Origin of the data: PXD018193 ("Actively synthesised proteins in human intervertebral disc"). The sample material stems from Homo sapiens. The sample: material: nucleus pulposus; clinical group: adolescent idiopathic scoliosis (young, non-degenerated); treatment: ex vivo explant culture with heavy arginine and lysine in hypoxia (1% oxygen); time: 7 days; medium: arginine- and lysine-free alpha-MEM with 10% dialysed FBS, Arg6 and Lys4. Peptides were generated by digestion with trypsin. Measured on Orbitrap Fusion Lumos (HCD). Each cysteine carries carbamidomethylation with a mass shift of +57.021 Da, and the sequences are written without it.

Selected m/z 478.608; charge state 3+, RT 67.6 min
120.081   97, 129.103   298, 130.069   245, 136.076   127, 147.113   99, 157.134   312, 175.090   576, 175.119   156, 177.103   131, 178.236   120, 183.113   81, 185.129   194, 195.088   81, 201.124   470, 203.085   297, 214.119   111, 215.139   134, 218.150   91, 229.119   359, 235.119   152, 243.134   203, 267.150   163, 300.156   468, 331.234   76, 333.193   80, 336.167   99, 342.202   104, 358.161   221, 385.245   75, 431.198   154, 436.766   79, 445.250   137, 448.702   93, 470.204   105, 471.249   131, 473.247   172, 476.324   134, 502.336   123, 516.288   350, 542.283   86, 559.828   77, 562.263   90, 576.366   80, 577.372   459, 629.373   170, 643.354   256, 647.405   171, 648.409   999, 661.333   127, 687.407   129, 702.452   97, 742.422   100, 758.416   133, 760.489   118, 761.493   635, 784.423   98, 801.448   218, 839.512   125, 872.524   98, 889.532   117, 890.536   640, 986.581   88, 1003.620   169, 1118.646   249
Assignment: MALDIEIATYR(+6)K(+4) - near certain, 99%
PTMs: a heavy SILAC label on R11 and a SILAC label on K12
Elemental formula: C57[13C]6H102[2H]4N16O19S
Monoisotopic mass: 1432.7993 Da
Matched intensity: 58%
Order taken from the database: M1-A2, R11-K12
Fragment matches: 136.08 [imm Y], 157.13 [y2++], 175.09 [a2], 185.13 [internal AL], 201.12 [internal LD-CO], 203.09 [b2], 215.14 [internal IE-CO], 229.12 [internal LD], 243.13 [internal IE], 300.16 [internal ALD], 342.20 [internal LDI], 358.16 [internal DIE], 431.20 [b4], 436.77 [y7-H2O++], 471.25 [internal LDIE], 476.32 [y3], 559.83 [y9++], 577.37 [y4], 648.41 [y5], 761.49 [y6], 872.52 [y7-H2O], 890.54 [y7], 1003.62 [y8], 1118.65 [y9]